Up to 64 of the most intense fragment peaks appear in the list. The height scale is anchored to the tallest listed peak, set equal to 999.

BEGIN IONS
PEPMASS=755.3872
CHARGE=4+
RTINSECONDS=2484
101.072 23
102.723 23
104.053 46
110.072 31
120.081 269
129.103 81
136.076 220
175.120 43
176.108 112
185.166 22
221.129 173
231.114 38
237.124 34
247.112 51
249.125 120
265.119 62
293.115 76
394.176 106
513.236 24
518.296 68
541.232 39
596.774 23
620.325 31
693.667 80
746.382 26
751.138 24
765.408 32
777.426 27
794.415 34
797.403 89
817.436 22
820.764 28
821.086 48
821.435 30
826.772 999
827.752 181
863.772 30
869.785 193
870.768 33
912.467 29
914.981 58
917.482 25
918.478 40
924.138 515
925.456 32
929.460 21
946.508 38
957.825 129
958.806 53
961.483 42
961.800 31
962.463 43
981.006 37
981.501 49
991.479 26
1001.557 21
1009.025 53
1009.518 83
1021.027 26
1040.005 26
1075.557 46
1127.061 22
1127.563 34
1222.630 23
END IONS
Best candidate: FTYEPSPRPDSGMPGRIEGVLVDLTER (probable)
Mods: none | Error: +9.3 ppm | Matched intensity: 66% | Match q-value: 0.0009 | From protein: histidine kinase (DVU_0482, Q72ET6) | Residues: 232-258 | Taxon: Nitratidesulfovibrio vulgaris | Order not fixed by the main ion series: P7-R8, P9-D10, S11-E18, G19-D23, L24-E26
Peak annotations:
* 826.772 = y23^3
* 924.138 = y25^3
* 120.081 = imm. F
* 136.076 = imm. Y
* 869.785 = y24^3
* 221.129 = a2
* 957.825 = y26^3
* 249.125 = b2
* 394.176 = b3-18
* 293.115 = int(YE)
* 518.296 = y4
* 265.119 = int(TY)
* 914.981 = y17^2
* 104.053 = imm. M
* 175.120 = y1
* 541.232 = b4
* 231.114 = b2-18
* 794.415 = y22^3
* 237.124 = int(TY-28)
* 765.408 = y21^3
* 1021.027 = y19^2
* 513.236 = a4
* 751.138 = prec-17^4
* 1001.557 = y9

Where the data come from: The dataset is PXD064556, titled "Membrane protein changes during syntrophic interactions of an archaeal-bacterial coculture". Species listed for the study: Nitratidesulfovibrio vulgaris str. Hildenborough and Methanococcus maripaludis S2. Conditions of this sample: material: whole cells; medium: CCMA medium, anaerobic, 37 °C; time: stationary phase. The sample was digested using trypsin. Setup: Orbitrap Exploris 480, HCD.